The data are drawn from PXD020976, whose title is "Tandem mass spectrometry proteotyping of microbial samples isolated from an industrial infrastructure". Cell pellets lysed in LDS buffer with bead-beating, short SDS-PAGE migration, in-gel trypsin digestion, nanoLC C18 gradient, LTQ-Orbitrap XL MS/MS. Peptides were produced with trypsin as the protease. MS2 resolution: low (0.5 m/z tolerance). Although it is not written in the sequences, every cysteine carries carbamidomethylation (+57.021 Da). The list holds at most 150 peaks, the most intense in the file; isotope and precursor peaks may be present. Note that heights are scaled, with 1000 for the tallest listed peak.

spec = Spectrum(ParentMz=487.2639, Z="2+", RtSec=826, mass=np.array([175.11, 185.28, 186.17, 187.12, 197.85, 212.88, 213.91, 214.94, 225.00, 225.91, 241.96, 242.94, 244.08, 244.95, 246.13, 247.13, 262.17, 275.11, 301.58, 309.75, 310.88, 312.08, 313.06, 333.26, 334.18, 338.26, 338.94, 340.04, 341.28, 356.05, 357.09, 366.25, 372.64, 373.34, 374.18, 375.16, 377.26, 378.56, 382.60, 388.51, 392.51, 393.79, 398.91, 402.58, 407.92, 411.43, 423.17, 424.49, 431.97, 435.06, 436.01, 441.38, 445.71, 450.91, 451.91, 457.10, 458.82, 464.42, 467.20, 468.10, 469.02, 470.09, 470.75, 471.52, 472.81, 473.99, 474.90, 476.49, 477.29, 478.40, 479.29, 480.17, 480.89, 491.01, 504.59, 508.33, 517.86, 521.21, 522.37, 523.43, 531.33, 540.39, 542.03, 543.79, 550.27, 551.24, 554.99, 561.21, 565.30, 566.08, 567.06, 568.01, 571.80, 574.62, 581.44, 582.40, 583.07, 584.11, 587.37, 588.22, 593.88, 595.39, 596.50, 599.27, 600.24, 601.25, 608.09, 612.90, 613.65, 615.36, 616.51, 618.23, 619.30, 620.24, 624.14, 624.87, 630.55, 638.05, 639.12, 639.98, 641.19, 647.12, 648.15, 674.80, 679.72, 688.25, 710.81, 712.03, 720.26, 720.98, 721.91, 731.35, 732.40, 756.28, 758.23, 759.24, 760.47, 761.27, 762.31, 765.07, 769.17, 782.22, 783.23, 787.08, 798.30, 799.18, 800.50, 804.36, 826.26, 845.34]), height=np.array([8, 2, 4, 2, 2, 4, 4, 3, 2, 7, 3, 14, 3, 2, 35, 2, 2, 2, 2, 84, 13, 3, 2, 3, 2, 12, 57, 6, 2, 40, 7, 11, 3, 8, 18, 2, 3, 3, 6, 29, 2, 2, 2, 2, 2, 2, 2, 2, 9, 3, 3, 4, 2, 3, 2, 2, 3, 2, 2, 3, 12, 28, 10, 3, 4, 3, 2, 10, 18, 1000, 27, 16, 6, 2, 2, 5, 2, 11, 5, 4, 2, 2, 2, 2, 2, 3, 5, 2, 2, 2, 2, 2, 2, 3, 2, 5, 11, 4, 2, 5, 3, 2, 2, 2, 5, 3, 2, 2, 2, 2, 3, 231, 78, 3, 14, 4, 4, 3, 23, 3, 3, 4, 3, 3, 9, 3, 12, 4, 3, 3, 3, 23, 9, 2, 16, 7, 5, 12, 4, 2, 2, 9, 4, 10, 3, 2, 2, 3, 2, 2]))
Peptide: QNLPFQAR
Probability correct: 99%
Modified residues: none
Theoretical neutral mass: 972.5141 Da
Backbone bonds with an ion: 3 of 7
Source protein: Transketolase (tkt, A0A2N4TPI9)
Observed mass: 972.513 Da
Peak labels: 246.13: y(2); 309.75: y(5)^2; 478.40: prec-H2O^2; 618.23: y(5); 619.30: y(5) M+1; 731.35: y(6); 732.40: y(6) M+1